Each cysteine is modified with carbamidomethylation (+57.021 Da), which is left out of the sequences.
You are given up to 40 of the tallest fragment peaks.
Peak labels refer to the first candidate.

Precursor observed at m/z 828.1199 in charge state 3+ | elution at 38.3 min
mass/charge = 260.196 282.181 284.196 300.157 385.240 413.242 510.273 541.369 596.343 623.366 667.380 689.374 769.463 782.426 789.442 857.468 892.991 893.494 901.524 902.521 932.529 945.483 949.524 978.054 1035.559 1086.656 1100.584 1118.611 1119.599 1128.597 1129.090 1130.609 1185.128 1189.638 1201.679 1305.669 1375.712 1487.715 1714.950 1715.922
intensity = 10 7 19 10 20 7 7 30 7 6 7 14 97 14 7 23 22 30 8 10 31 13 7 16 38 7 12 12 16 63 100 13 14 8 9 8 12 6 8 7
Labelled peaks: 1129.090 [y21++ 13C], 769.463 [y7], 1128.597 [y21++], 1035.559 [y19++], 932.529 [y8], 893.494 [y16++ 13C], 541.369 [y5], 857.468 [y15++], 892.991 [y16++], 385.240 [y7++], 284.196 [b3], 978.054 [y18++], 1119.599 [y21-H2O++], 1185.128 [y22++], 1118.611 [y9], 1375.712 [y12], 260.196 [y2], 300.157 [int LGE], 1189.638 [y10], 413.242 [b4], 596.343 [int PLKADA], 282.181 [int IAP], 949.524 [y17++], 510.273 [int PMPAL]
Top hit: ILGEN[Deamidated]GIAPLKADAWYPMPALLK, probability 99%
Mods: deamidation on N5
Calculated monoisotopic mass: 2481.3342 Da
Mass error: +1.5 ppm
Cleavages seen: 15 of 22
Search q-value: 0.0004
Source protein: 4-vinyl reductase 4VR domain-containing protein (MXAN_6755, Q1CXK1)
Position in protein: 46-68
Precursor neutral mass: 2481.338 Da
Residues whose order the peaks leave open: P9-K11, A12-D13, P17-M18, P19-L21, L22-K23

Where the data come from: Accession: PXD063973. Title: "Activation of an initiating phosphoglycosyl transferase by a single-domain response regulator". The sample comes from Myxococcus xanthus DK 1622. Recorded for this sample: strain: DK1622 background; material: cells. The digestion used trypsin. Fragment spectra were generated by HCD and measured on Orbitrap Exploris 480.